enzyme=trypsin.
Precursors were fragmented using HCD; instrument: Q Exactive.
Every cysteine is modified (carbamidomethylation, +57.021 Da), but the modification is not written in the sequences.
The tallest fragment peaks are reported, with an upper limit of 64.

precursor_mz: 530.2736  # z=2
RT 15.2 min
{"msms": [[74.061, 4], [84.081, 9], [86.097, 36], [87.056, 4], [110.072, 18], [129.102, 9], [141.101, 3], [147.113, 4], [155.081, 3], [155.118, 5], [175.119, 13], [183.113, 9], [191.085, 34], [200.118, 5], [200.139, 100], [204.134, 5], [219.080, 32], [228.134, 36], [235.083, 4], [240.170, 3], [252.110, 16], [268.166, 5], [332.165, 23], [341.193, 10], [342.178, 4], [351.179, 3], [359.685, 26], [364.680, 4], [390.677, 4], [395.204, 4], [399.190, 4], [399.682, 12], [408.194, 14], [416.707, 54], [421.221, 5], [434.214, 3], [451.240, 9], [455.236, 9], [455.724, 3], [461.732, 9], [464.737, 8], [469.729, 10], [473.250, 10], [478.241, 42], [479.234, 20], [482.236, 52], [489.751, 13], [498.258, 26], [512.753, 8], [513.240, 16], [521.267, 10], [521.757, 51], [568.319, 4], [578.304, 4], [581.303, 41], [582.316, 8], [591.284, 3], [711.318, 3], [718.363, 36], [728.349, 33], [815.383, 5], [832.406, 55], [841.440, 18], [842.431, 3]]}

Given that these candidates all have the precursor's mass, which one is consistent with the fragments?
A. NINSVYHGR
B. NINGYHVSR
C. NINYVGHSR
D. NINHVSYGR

D fits best.

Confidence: 90%
Fragment assignments: 86.097 (imm L/I) | 87.056 (a(1)) | 110.072 (imm H) | 175.119 (y(1)) | 200.139 (a(2)) | 228.134 (b(2)) | 252.110 (internal NH) | 342.178 (b(3)) | 351.179 (internal NHV) | 359.685 (y(6)++) | 395.204 (y(3)) | 408.194 (y(7)-NH3++) | 416.707 (y(7)++) | 451.240 (a(4)) | 464.737 (y(8)-NH3++) | 473.250 (y(8)++) | 479.234 (b(4)) | 482.236 (y(4)) | 521.267 (precursor-H2O++) | 521.757 (precursor-NH3++) | 578.304 (b(5)) | 581.303 (y(5)) | 718.363 (y(6)) | 815.383 (y(7)-NH3) | 832.406 (y(7))
Another precursor seems to contribute: M(ox)AICINHGK, charge 2, m/z 530.26; its peaks: 147.113 (y(1)) | 204.134 (y(2)) | 219.080 (b(2)) | 332.165 (b(3)) | 341.193 (y(3)) | 455.236 (y(4)) | 568.319 (y(5)) | 728.349 (y(6)) | 841.440 (y(7))